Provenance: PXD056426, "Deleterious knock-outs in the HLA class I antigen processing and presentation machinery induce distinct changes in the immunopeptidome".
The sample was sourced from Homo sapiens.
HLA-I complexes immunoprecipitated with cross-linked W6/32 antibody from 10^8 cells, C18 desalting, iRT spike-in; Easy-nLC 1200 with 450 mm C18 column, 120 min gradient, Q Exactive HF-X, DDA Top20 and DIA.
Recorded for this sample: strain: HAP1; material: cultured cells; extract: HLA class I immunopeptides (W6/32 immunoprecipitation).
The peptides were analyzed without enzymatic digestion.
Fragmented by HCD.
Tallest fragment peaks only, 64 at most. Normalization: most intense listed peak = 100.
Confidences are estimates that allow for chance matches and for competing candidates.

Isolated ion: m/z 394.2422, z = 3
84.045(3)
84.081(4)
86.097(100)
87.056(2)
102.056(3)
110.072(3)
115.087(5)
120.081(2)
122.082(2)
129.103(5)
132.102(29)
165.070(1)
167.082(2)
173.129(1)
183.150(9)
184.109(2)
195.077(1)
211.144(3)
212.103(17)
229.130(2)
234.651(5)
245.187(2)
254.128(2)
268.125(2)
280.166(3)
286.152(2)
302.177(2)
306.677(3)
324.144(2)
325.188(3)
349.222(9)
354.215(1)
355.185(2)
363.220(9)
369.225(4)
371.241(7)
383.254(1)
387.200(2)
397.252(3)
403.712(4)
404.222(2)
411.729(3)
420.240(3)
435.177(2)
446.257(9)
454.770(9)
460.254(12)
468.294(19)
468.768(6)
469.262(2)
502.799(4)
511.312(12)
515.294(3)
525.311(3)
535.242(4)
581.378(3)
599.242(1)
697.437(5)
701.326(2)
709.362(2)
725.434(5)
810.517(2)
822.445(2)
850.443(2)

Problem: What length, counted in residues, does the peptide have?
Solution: 10 residues long.

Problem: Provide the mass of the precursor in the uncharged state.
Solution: Result 1179.705 Da; calc: (m/z − 1.00728) × 3.

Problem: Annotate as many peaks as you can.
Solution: 132.102 -> y1; 245.187 -> y2; 286.152 -> b2; 387.200 -> b3; 515.294 -> b4; 306.677 -> b5²⁺; 725.434 -> b6; 363.220 -> b6²⁺; 468.768 -> b8²⁺; 525.311 -> b9²⁺; 354.215 -> b6-H2O²⁺; 460.254 -> b8-NH3²⁺; 697.437 -> a6; 183.150 -> internal PI-CO; 184.109 -> internal PN-CO; 211.144 -> internal PI; 212.103 -> internal PN; 325.188 -> internal IPN; 84.045 -> imm. E-H2O; 84.081 -> imm. K-NH3; 86.097 -> imm. L/I; 87.056 -> imm. N; 102.056 -> imm. E

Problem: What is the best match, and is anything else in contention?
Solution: RETKPIPNLI [secure]

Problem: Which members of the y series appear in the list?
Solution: y1 and y2.

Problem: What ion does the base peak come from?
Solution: m/z 86.097 is imm. L/I: the immonium ion of leucine or isoleucine.